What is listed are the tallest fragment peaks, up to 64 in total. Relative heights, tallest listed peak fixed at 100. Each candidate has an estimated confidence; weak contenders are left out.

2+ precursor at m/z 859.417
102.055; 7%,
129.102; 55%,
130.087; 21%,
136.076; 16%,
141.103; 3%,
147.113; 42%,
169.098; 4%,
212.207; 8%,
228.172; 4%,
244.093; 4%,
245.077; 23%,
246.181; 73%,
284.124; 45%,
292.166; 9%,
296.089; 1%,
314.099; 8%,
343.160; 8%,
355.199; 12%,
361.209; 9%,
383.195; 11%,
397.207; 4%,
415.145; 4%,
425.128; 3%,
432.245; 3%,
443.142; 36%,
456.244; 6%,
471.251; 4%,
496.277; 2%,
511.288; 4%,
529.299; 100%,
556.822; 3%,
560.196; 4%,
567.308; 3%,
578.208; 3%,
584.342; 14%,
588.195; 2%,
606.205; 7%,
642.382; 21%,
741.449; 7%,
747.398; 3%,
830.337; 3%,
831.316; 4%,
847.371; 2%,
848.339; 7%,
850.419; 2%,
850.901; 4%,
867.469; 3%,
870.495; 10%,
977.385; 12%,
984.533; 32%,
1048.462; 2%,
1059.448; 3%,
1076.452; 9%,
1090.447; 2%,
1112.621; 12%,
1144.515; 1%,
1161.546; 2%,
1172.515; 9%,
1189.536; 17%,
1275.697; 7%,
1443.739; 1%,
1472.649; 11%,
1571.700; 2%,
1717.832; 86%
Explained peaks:
* 147.113 = y1 +K
* 246.181 = y2 +V
* 361.209 = y3 +D
* 432.245 = y4 +A
* 529.299 = y5 +P
* 642.382 = y6 +L
* 741.449 = y7 +V
* 870.495 = y8 +E
* 984.533 = y9 +N
* 1112.621 = y10 +K
* 556.822 = y10++
* 1275.697 = y11 +Y
* 314.099 = b3 +[-17.0265]-QSD
* 443.142 = b4 +E
* 606.205 = b5 +Y
* 848.339 = b7 +KN
* 977.385 = b8 +E
* 1076.452 = b9 +V
* 1189.536 = b10 +L
* 1472.649 = b13 +PAD
* 129.102 = y1-H2O
* 130.087 = y1-NH3
* 228.172 = y2-H2O
* 511.288 = y5-H2O
* 296.089 = b3-H2O
* 425.128 = b4-H2O
* 588.195 = b5-H2O
* 830.337 = b7-H2O
* 831.316 = b7-NH3
* 1172.515 = b10-NH3
* 415.145 = a4
* 578.208 = a5
* 1048.462 = a9
* 1161.546 = a10
* 850.419 = p-H2O++
* 850.901 = p-NH3++
* 1717.832 = p
* 141.103 = PA-CO internal
* 169.098 = PA internal
* 244.093 = NE internal
* 245.077 = DE internal
* 284.124 = PAD internal
* 292.166 = YK internal
* 343.160 = NEV internal
* 383.195 = PADV internal
* 397.207 = LPAD internal
* 456.244 = NEVL internal
* 102.055 = Imm-E
* 136.076 = Imm-Y
Candidate: [-17.0265]-QSDEYKNEVLPADVK
Estimated probability: 0.99
Other contenders: none found
Molecular formula: C75H116N18O28
Explained intensity: 92%
Cleavages seen: 12 of 14
Observed mass: 1716.819 Da
Order not shown by the fragments: Q1-D3

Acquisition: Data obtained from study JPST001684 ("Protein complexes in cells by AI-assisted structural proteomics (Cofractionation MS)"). The sample comes from Bacillus subtilis subsp. subtilis str. 168. Conditions of this sample: strain: 168. Digest: trypsin. Data acquired on Q Exactive.